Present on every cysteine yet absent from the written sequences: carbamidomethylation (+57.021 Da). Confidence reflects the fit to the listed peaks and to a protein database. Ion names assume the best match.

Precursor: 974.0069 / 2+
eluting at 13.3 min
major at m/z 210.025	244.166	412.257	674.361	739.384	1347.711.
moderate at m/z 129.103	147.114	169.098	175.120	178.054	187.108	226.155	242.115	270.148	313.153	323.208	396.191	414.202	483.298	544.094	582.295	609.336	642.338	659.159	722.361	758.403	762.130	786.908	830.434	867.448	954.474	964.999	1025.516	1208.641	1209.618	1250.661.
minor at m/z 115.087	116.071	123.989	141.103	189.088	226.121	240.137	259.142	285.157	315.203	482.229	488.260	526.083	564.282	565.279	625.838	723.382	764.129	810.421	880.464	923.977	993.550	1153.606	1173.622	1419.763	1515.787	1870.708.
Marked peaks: internal PA-CO 141.103, internal PA 169.098, y1 175.120, internal SV 187.108, b2 189.088, internal GPA 226.121, internal PK 226.155, internal SGP 242.115, b3-H2O 270.148, internal SGPA 313.153, internal PPK 323.208, b5-H2O 414.202, y4 488.260, b7-H2O 582.295, y13++ 625.838, y6 642.338, y14++ 674.361, y7-NH3 722.361, y7 739.384, y16++ 758.403, y17++ 786.908, y8 810.421, y18++ 830.434, y9 867.448, y10 954.474, precursor-H2O++ 964.999, b11 993.550, y11 1025.516, y12 1153.606, b14 1208.641, y13 1250.661, y14 1347.711, y16 1515.787
ID: TSVSGPAPPKASGAPPGGQQR, probability 99%
Modified residues: none | Elemental formula: C82H135N27O28 | Explained intensity: 59% | Stretches of unproven order: T1-S2, P6-A7, P16-G17, G18-Q20

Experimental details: This one is from Homo sapiens. Sample conditions: run type: fraction series; material: post-mortem brain tissue; clinical group: dementia; fraction: ERLIC fraction 05. Fragmentation technique: HCD.